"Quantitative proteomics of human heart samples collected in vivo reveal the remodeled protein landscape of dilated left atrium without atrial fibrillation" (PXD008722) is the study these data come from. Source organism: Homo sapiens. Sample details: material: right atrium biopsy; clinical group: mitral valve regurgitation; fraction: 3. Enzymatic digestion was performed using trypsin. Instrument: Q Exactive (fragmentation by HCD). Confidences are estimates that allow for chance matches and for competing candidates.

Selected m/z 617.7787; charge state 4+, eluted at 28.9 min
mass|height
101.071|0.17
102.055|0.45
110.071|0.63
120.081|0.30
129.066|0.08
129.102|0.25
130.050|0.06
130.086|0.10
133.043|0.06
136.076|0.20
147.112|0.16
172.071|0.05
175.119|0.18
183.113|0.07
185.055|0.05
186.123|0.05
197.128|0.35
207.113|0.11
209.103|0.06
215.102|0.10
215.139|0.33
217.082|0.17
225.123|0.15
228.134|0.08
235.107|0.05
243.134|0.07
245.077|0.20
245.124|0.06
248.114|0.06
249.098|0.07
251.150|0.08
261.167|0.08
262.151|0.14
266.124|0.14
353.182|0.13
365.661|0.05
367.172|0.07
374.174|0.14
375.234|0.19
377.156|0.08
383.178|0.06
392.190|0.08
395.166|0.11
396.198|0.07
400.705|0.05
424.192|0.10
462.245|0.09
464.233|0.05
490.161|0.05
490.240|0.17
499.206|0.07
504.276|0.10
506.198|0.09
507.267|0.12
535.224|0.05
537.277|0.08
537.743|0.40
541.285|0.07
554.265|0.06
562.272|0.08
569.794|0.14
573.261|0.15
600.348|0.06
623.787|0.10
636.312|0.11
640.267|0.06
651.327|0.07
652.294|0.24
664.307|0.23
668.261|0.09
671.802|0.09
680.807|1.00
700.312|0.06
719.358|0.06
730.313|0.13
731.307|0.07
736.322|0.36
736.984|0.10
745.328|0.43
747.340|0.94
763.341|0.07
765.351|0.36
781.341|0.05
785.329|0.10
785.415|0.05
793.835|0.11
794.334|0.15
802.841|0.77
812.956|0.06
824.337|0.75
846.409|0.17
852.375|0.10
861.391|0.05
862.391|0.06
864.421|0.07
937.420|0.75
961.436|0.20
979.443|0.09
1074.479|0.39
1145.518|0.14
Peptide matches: {"ELQHQEVDEGGTAHLC[+57.0215]C[+57.0215]ELSR": "99%"}
PTMs: carbamidomethylation on C16 and carbamidomethylation on C17
Calculated mass: 2467.0856 Da
Explained intensity: 73%
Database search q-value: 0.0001
Source protein: Obscurin (OBSCN, Q5VST9)
Residues: 3984-4004
Taxon: Homo sapiens
Measured neutral mass: 2467.086 Da
Residues the ladder does not order: E1-L2, Q3-Q5
Ions assigned:
ion	m/z
y12 2+	680.807
b6-H2O	747.340
y14 2+	802.841
y6	824.337
y7	937.420
imm. H	110.071
a1	102.055
y13 2+	745.328
y8 2+	537.743
y8	1074.479
b6	765.351
b19 3+	736.322
a2	215.139
y11 2+	652.294
y5	664.307
b8-H2O	961.436
int DE	245.077
y3	375.234
y1	175.119
int DE-CO	217.082
b7-H2O	846.409
b4-H2O	490.240
imm. Q	101.071
y9 2+	573.261
y14-NH3 2+	794.334
b2-H2O	225.123
int QH	266.124
y2	262.151
y9	1145.518
b6-H2O 2+	374.174
b3-H2O	353.182
int LQHQ	507.267
int HQE	395.166
y14-H2O 2+	793.835
b5	636.312
y10 2+	623.787
y4	504.276
y15 2+	852.375
int VD	215.102
y12-H2O 2+	671.802
b8	979.443
int HQE-H2O	377.156
int HL	251.150
int GTAH	367.172
b7	864.421
b2	243.134
imm. C(cam)	133.043
int AH	209.103
b6 2+	383.178
y2-NH3	245.124